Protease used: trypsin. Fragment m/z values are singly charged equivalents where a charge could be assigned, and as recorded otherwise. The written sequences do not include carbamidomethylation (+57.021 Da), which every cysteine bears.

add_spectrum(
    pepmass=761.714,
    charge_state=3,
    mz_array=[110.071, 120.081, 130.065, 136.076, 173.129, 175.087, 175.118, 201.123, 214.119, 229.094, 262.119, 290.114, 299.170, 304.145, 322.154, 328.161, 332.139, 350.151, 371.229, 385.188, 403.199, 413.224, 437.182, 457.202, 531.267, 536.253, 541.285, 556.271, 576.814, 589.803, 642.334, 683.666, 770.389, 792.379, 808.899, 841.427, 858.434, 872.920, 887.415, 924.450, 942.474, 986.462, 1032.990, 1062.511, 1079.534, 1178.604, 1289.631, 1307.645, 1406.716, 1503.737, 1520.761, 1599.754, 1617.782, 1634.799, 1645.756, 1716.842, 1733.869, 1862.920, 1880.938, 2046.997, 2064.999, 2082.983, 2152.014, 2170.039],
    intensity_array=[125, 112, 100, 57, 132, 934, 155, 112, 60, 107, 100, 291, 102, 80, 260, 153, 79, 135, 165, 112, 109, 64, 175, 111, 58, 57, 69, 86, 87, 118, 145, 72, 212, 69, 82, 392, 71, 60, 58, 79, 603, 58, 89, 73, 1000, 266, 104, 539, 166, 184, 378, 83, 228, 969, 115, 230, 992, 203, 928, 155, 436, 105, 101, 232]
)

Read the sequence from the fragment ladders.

The neutral mass calculated from the precursor m/z 761.714 and charge 3+ is 2282.120 Da.

In the y series, reading runs from the C-terminus and begins at water plus a proton (19.018):
y1 175.118: +156.100 = R
y3 413.224: +238.106 = a gap that fits H + T (order open)
y4 541.285: +128.061 = Q
y5 642.334: +101.049 = T
y6 770.389: +128.055 = Q
y7 841.427: +71.038 = A
y8 942.474: +101.047 = T
y9 1079.534: +137.060 = H
y10 1178.604: +99.070 = V
y11 1307.645: +129.041 = E
y12 1406.716: +99.071 = V
y13 1520.761: +114.045 = N
y14 1634.799: +114.038 = N
y15 1733.869: +99.070 = V
y16 1880.938: +147.069 = F
y? 2170.039: +289.101 = an unassigned stretch
Step from the final y ion to the whole peptide (MH+): 113.09 = L/I

b ladder from the N-terminus, baseline proton = 1.007:
b2 201.123: +200.116 = a gap that fits L/I + S, or T + V (order open)
b? 403.199: +202.076 = a gap that fits A + M, or D + S, or T + T (order open)

b 201.123 plus y 2170.039 differs from the neutral mass plus two protons by 87.03 = S

Together the steps give LS{202.076}FVNNVEVHTAQTQ{238.106}R, with each open stretch written as its mass. Mass does not tell L from I, so L stands for either.

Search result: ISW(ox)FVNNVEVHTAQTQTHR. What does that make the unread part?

202.076: W(ox), 202.074 by calculation
238.106: TH, 238.107 by calculation
Whole peptide: calculated 2282.119 Da, measured 2282.120.

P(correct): 90%
Marked peaks: 110.071 -> Imm-H, 120.081 -> Imm-F, 173.129 -> a2, 175.118 -> y1, 201.123 -> b2, 214.119 -> internal-VN, 229.094 -> internal-NN, 262.119 -> internal-SW(ox)-CO, 290.114 -> internal-SW(ox), 322.154 -> internal-W(ox)F-CO, 328.161 -> internal-VNN, 350.151 -> internal-W(ox)F, 385.188 -> b3-H2O, 403.199 -> b3, 413.224 -> y3, 437.182 -> internal-SW(ox)F, 457.202 -> internal-NNVE, 531.267 -> y9-H2O^2, 536.253 -> internal-SW(ox)FV, 541.285 -> y4, 589.803 -> y10^2, 642.334 -> y5, 770.389 -> y6, 808.899 -> y14-H2O^2, 841.427 -> y7, 858.434 -> y15-H2O^2, 942.474 -> y8, 1062.511 -> y9-NH3, 1079.534 -> y9, 1178.604 -> y10, 1289.631 -> y11-H2O, 1307.645 -> y11, 1406.716 -> y12, 1503.737 -> y13-NH3, 1520.761 -> y13, 1617.782 -> y14-NH3, 1634.799 -> y14, 1716.842 -> y15-NH3, 1733.869 -> y15, 1862.920 -> y16-H2O, 1880.938 -> y16, 2064.999 -> y17-H2O, 2152.014 -> y18-H2O, 2170.039 -> y18